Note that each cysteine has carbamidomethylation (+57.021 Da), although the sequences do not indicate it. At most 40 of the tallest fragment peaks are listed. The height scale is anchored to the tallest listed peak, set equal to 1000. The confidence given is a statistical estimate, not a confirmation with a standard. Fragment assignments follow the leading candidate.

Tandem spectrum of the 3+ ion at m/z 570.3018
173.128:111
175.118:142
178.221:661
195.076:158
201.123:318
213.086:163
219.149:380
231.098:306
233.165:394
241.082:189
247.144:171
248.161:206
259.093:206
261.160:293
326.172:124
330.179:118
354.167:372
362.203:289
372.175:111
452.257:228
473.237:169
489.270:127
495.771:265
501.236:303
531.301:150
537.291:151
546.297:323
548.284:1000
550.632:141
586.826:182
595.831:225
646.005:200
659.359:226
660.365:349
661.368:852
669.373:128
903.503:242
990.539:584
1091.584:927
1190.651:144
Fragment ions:
  248.161 y2 +TK
  362.203 y3 +N
  548.284 y4 +W
  661.368 y5 +L
  903.503 y6 +K[+114.0429]
  452.257 y6++
  990.539 y7 +S
  495.771 y7++
  1091.584 y8 +T
  546.297 y8++
  1190.651 y9 +V
  595.831 y9++
  259.093 b2 +EE
  372.175 b3 +L
  537.291 y8-H2O++
  586.826 y9-H2O++
  660.365 y10-H2O++
  241.082 b2-H2O
  354.167 b3-H2O
  501.236 b4-H2O
  231.098 a2
  173.128 internal VT-CO
  201.123 internal VT
  219.149 internal FV-CO
  233.165 internal LF-CO
  247.144 internal FV
  261.160 internal LF
  330.179 internal SK[+114.0429]
  489.270 internal ELFV
Best candidate: EELFVTSK[+114.0429]LWNTK
Assignment confidence: 0.99
Modifications: a diglycine remnant of ubiquitin on K8
Formula: C78H121N19O24
Monoisotopic mass: 1707.8832 Da
Matched intensity: 81%
Backbone bonds with an ion: 10 of 12
Source protein: Aldo-keto reductase family 1 member A1 (AKR1A1, P14550)
Position in protein: 73-85
Measured neutral mass: 1707.884 Da

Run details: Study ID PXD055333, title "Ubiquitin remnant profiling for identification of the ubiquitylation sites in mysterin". Organism(s): Homo sapiens. Conditions of this sample: strain: HEK293T; material: cells; genotype: mysterin RING finger mutant (H4014N) overexpression; extract: K-ε-GG ubiquitin remnant peptide enrichment. Proteolysis was carried out with trypsin. The peptide ions were fragmented by HCD; the mass spectrometer was Orbitrap Fusion Lumos.